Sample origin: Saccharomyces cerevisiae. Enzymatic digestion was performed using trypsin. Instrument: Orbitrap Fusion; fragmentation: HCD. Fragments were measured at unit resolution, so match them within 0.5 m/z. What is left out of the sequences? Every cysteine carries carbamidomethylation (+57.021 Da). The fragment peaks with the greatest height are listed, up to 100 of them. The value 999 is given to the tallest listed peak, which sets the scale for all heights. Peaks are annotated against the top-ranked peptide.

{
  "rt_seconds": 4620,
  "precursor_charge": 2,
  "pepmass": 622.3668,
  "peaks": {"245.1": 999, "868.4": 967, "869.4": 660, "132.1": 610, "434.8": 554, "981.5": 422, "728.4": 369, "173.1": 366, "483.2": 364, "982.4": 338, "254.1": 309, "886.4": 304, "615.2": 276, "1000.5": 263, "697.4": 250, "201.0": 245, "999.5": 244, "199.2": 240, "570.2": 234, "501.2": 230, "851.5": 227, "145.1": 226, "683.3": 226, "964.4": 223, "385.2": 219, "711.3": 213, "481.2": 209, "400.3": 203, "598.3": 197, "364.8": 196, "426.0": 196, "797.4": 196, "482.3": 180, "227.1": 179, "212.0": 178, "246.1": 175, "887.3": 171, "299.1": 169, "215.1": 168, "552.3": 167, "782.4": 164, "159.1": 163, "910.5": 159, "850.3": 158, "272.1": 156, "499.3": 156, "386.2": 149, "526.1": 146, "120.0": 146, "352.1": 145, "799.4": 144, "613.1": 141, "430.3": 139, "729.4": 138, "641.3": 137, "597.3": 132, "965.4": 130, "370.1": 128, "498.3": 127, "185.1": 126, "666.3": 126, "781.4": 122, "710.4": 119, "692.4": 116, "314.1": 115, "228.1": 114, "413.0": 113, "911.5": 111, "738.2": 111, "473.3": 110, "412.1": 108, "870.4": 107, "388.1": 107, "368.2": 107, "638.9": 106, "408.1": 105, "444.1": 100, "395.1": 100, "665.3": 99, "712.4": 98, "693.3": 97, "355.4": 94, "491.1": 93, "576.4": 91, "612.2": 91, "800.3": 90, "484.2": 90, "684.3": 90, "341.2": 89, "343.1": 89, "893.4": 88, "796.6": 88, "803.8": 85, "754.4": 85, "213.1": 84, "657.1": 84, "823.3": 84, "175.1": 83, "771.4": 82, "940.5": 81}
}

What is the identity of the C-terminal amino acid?
Leucine or isoleucine, written L/I.

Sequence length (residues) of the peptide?
Its length is 13 residues.

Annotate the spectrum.
132.1  y1
145.1  a2
173.1  b2
212.0  b3-H2O
227.1  y2-H2O
245.1  y2
299.1  b4-H2O
370.1  b5-H2O
388.1  b5
483.2  b6-H2O
484.2  b6-H2O M+1
498.3  y5-H2O
501.2  b6
597.3  b7-H2O
615.2  b7
711.3  b8-NH3
712.4  b8-NH3 M+1
728.4  b8
729.4  b8 M+1
781.4  b9-H2O
782.4  b9-NH3
799.4  b9
800.3  b9 M+1
868.4  b10-H2O
869.4  b10-H2O M+1
886.4  b10
887.3  b10 M+1
910.5  y9-NH3
911.5  y9-NH3 M+1
981.5  b11-H2O
982.4  b11-H2O M+1
999.5  b11

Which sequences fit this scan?
#1 ATGSALNIASLLL 99%